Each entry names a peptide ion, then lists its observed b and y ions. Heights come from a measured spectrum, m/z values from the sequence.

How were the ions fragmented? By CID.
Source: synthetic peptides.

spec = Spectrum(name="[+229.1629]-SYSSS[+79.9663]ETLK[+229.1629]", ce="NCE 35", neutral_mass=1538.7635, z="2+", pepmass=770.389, mz=[317.202,376.276,480.266,487.244,489.360,530.760,567.298,590.407,612.292,654.330,719.450,821.328,886.448,950.371,973.480,1051.418,1060.512,1164.502,1223.576], intensity=[0.140,0.960,0.300,0.010,0.350,0.030,0.220,0.550,0.060,0.230,1.000,0.030,0.080,0.160,0.100,0.030,0.170,0.250,0.060], assignment=["b1","y1","b2","y6++","y2","y7++","b3","y3","y8++","b4","y4","b5","y5","b6","y6","b7","y7","b8","y8"])

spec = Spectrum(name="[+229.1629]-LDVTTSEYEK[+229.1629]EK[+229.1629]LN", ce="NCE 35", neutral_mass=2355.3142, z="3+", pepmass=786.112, mz=[343.254,458.281,545.355,557.350,603.403,609.877,658.397,691.408,732.445,755.930,759.445,799.445,812.945,846.477,849.969,877.467,900.493,950.027,975.520,1007.541,1056.096,1089.703,1112.638,1138.583,1267.625,1597.884], intensity=[0.154,1.000,0.282,0.231,0.205,0.103,0.179,0.666,0.949,0.282,0.282,0.103,0.359,0.103,0.154,0.487,0.231,0.897,0.359,0.462,0.641,0.077,0.051,0.103,0.308,0.026], assignment=["b1","b2","y5++","b3","y3","y6++","b4","y7++","y4","y8++","b5","y9++","b10++","b6","y10++","b11++","y11++","y12++","b7","y13++","b12++","y5","b13++","b8","b9","y9"])

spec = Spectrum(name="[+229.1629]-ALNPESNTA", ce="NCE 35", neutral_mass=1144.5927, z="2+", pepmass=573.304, mz=[191.103,618.273,754.430,841.462,955.505], intensity=[0.250,1.000,1.000,0.500,1.000], assignment=["y2","y6","b5","b6","b7"])

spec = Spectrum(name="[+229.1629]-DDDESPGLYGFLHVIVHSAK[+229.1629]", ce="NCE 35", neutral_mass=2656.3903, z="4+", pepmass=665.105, mz=[267.676,336.206,373.899,376.276,385.740,411.594,442.282,447.313,460.224,479.624,491.816,534.345,560.345,571.673,575.251,590.680,616.887,623.031,652.042,671.404,690.422,695.056,704.294,708.691,718.932,733.398,737.702,761.381,770.472,771.741,791.326,800.464,838.394,857.006,883.556,885.517,888.378,934.043,944.470,945.400,994.004,1042.081,1058.484,1157.107,1221.547], intensity=[0.056,0.056,0.019,0.685,0.037,0.056,0.056,1.000,0.056,0.167,0.074,0.426,0.815,0.111,0.111,0.093,0.278,0.852,0.185,0.111,0.167,0.074,0.222,0.204,0.944,0.056,0.148,0.111,0.130,0.722,0.574,0.889,0.167,0.056,0.130,0.130,0.093,0.185,0.093,0.333,0.204,0.167,0.241,0.407,0.037], assignment=["y3++","y4++","y8+++","y1","y5++","y9+++","y6++","y2","b2","y11+++","y7++","y3","y8++","y13+++","b3","y14+++","y9++","y15+++","y16+++","y4","y10++","y17+++","b4","b17+++","y11++","y18+++","b18+++","b19+++","y5","y19+++","b5","y12++","b13++","y13++","y6","y14++","b6","y15++","b15++","b7","b16++","y17++","b8","y19++","b9"])

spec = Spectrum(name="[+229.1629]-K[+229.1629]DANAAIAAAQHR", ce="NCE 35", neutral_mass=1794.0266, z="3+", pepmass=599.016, mz=[175.119,294.218,312.178,327.178,351.731,383.720,387.250,419.238,440.236,444.271,479.790,511.274,511.778,515.308,547.297,571.850,582.311,587.428,607.369,642.887,653.348,678.406,702.455,742.435,766.432,773.492,810.965,837.469,887.535,908.506,958.572,1022.549,1029.609,1093.586,1142.693,1208.613,1213.730,1355.805,1483.863], intensity=[0.080,0.040,0.080,0.020,0.740,0.040,0.060,0.020,0.060,0.410,0.550,0.170,0.090,1.000,0.120,0.900,0.360,0.140,0.290,0.330,0.640,0.220,0.040,0.240,0.380,0.020,0.230,0.200,0.020,0.130,0.020,0.130,0.050,0.160,0.030,0.010,0.020,0.020,0.010], assignment=["y1","b1++","y2","y6++","b2++","y7++","b3++","y8++","y3","b4++","b5++","y4","y10++","b6++","y11++","b7++","y5","b1","b8++","b9++","y6","b10++","b2","b11++","y7","b3","b12++","y8","b4","y9","b5","y10","b6","y11","b7","y12","b8","b10","b11"])

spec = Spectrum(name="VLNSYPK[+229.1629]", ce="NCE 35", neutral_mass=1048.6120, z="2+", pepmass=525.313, mz=[213.160,327.203,376.276,414.235,419.237,473.328,475.779,577.298,636.392,723.424,837.467], intensity=[0.010,0.020,0.030,0.030,0.030,1.000,0.020,0.380,0.060,0.030,0.020], assignment=["b2","b3","y1","b4","y5++","y2","y6++","b5","y3","y4","y5"])